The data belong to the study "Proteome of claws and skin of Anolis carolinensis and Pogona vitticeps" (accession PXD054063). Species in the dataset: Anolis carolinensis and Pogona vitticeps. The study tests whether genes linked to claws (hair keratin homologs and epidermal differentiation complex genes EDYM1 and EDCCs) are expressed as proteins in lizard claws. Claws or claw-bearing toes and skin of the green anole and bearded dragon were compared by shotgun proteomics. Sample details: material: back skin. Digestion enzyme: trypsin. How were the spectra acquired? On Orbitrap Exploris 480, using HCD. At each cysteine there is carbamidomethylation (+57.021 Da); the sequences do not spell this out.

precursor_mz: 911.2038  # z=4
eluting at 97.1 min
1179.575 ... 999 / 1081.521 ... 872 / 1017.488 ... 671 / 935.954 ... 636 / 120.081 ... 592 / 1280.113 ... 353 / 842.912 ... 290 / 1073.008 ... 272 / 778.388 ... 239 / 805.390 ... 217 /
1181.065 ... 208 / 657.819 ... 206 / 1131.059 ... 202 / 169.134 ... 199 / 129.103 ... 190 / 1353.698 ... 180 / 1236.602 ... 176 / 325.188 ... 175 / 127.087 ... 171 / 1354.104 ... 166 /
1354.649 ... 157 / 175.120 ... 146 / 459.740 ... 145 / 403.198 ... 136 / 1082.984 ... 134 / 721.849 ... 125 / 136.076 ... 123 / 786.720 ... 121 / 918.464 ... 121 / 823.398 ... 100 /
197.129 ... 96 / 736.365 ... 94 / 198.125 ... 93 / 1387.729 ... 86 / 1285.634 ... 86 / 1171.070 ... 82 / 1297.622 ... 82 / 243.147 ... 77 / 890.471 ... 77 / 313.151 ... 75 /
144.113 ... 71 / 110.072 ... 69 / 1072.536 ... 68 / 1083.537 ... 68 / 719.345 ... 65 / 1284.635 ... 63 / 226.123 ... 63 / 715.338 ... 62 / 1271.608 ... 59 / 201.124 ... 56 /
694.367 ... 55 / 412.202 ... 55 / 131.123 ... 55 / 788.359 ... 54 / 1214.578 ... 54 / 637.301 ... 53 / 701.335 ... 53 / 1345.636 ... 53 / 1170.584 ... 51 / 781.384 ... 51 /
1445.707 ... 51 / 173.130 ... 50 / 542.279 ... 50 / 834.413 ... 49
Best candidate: [+43.0058]-KASYSGVSLFSNPVQYWEIQPSSFRCIYER
Reliability: 0.50
Next best: K[+43.0058]ASYSGVSLFSNPVQYWEIQPSSFRCIYER - 0.15
The fragments leave the site open.
Observed mass: 3640.786 Da
Fragment matches (first sequence):
| m/z | ion |
|---|---|
| 120.081 | imm F |
| 136.076 | imm Y |
| 144.113 | a1 |
| 169.134 | internal-PV-CO |
| 173.130 | internal-SL-CO |
| 175.120 | y1 |
| 197.129 | internal-PV |
| 201.124 | internal-SL |
| 243.147 | b2 |
| 313.151 | b3-NH3 |
| 325.188 | internal-PVQ |
| 403.198 | b8-H2O 2+ |
| 412.202 | b8 2+ |
| 459.740 | b9-H2O 2+ |
| 542.279 | b10 2+ |
| 637.301 | b6 |
| 657.819 | y10 2+ |
| 719.345 | b7-NH3 |
| 721.849 | y11 2+ |
| 736.365 | b7 |
| 778.388 | y12 2+ |
| 786.720 | y18 3+ |
| 805.390 | b8-H2O |
| 823.398 | b8 |
| 842.912 | y13 2+ |
| 918.464 | b9-H2O |
| 935.954 | y14 2+ |
| 1017.488 | y15 2+ |
| 1073.008 | y16-NH3 2+ |
| 1081.521 | y16 2+ |
| 1131.059 | y17 2+ |
| 1170.584 | b11 |
| 1171.070 | y18-NH3 2+ |
| 1179.575 | y18 2+ |
| 1236.602 | y19 2+ |
| 1271.608 | y20-NH3 2+ |
| 1280.113 | y20 2+ |
| 1284.635 | b12 |
| 1285.634 | b12 13C |